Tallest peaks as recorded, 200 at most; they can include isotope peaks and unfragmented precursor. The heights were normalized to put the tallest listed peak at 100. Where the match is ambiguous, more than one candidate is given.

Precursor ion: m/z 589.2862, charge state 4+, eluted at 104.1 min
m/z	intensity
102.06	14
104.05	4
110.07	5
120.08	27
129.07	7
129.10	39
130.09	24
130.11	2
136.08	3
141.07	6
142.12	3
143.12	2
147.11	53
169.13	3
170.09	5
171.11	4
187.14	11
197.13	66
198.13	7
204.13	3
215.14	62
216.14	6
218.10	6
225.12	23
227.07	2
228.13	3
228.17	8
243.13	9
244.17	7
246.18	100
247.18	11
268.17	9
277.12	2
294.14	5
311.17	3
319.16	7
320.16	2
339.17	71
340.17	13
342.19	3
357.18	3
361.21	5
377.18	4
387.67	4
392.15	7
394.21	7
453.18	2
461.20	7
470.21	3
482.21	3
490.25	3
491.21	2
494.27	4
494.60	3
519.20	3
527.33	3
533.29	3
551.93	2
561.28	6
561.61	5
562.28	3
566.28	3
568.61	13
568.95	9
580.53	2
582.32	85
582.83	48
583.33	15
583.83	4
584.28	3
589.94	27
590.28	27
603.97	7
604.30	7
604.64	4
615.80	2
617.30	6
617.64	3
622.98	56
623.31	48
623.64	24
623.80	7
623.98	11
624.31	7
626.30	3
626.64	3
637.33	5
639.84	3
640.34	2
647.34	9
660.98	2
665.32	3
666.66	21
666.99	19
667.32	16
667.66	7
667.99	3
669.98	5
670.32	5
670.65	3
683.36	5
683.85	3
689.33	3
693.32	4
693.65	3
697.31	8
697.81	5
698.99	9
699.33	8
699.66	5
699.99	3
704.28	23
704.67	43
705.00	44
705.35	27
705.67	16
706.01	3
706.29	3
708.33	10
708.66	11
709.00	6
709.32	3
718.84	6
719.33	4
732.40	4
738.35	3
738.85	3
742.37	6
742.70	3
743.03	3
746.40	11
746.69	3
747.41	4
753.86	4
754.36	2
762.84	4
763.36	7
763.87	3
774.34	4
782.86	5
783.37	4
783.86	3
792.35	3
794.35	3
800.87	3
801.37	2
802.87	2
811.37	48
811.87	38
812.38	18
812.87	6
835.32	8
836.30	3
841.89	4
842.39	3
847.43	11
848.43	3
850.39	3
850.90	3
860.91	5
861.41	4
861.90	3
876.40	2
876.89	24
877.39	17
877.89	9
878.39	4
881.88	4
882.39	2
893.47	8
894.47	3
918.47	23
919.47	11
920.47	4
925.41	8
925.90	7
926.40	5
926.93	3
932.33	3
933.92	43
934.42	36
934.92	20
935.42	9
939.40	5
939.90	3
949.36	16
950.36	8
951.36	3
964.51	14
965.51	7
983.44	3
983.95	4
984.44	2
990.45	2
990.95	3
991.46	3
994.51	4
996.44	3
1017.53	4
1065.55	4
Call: ELNMGQRC[Carbamidomethyl]SDTRGIVFEDVK (99%)
Molecular formula: C97H160N30O34S2
Monoisotopic mass: 2353.1155 Da
Precursor mass error: +0.1 ppm
Intensity explained: 49%
Bonds covered: 15 of 19
Source protein: Medium-chain specific acyl-CoA dehydrogenase, mitochondrial (ACADM, P11310)
Position in protein: 237-256
Species: Homo sapiens
Neutral mass: 2353.116 Da
Ions assigned:
y(1) 147.11
y(2) 246.18
y(3) 361.21
y(4) 490.25
y(5)++ 319.16
y(10)++ 582.32
y(11)++ 639.84
y(12)++ 683.36
y(13)++ 763.36
y(14)+++ 561.28
y(15)+++ 603.97
y(16)+++ 622.98
y(17)+++ 666.66
y(18)+++ 704.67
y(19)+++ 742.37
b(2) 243.13
b(3) 357.18
b(17)+++ 665.32
y(1)-H2O 129.10
y(1)-NH3 130.09
y(2)-H2O 228.17
b(2)-H2O 225.12
b(3)-H2O 339.17
b(4)-H2O 470.21
b(14)-H2O++ 800.87
b(15)-H2O++ 850.39
a(1) 102.06
a(2) 215.14
internal-GI-CO 143.12
internal-GI 171.11
internal-LN 228.13
internal-FE 277.12
internal-GQR 342.19
internal-FED 392.15
internal-VFED 491.21
internal-RC[Carbamidomethyl]SD 519.20
immonium M 104.05
immonium F 120.08
y(1)-H2O M+1 130.11
a(2) M+1 216.14
y(2) M+1 247.18
b(3)-H2O M+1 340.17
y(14)+++ M+1 561.61
y(10)++ M+1 582.83
y(10)++ M+2 583.33
y(10)++ M+3 583.83
y(15)+++ M+1 604.30
y(15)+++ M+2 604.64
y(16)+++ M+1 623.31
y(16)+++ M+2 623.64
y(16)+++ M+3 623.98
y(17)+++ M+1 666.99
y(17)+++ M+2 667.32
y(17)+++ M+3 667.66
y(12)++ M+1 683.85
y(18)+++ M+1 705.00
y(19)+++ M+1 742.70
y(19)+++ M+2 743.03
y(13)++ M+1 763.87
b(14)-H2O++ M+1 801.37

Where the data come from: Organism(s): Homo sapiens. The sample: method: Q Exactive, LC-MS/MS. Proteins were subjected to digestion with trypsin. Spectra were acquired by HCD fragmentation.